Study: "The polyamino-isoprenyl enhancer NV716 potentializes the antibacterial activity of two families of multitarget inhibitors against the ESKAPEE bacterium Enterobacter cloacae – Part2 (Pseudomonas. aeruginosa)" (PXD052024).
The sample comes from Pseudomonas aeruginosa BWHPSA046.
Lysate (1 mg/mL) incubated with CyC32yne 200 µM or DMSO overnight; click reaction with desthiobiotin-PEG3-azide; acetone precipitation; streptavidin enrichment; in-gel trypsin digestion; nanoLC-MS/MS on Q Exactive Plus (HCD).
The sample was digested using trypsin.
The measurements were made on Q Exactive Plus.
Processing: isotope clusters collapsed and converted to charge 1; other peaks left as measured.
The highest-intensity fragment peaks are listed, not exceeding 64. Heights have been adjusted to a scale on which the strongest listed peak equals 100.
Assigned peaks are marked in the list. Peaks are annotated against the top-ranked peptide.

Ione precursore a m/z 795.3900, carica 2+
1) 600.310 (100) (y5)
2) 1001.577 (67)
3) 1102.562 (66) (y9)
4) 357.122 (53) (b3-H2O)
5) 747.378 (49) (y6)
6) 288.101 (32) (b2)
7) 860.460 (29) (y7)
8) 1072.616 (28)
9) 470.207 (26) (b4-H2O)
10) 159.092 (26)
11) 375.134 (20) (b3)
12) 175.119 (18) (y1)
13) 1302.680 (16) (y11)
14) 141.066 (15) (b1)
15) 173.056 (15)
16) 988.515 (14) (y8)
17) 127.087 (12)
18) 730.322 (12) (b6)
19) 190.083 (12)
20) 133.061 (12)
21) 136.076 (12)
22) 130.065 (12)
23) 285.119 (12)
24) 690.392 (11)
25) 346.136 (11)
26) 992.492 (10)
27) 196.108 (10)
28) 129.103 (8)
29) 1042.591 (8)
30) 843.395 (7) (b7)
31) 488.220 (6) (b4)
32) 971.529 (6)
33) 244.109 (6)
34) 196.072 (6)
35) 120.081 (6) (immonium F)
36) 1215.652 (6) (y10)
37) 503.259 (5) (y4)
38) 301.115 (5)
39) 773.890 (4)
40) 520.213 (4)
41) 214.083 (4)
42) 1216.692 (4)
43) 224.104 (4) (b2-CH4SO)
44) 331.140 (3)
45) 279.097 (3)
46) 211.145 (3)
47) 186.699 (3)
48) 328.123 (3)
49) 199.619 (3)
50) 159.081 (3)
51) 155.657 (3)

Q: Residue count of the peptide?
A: The peptide has 13 residues.

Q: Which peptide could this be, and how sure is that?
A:
1. [+43.0058]-PM[+15.9949]SLNQLFPQAER (confidence 0.90)

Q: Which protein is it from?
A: UDP-N-acetylmuramoyl-L-alanyl-D-glutamate--2,6-diaminopimelate ligase (murE, Q59650), residues 2 to 14.

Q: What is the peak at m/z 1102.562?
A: The ion at m/z 1102.562 is y9, corresponding to the last 9 residues (NQLFPQAER), charge 1+.

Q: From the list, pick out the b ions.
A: b1, b2, b3, b4, b6 and b7.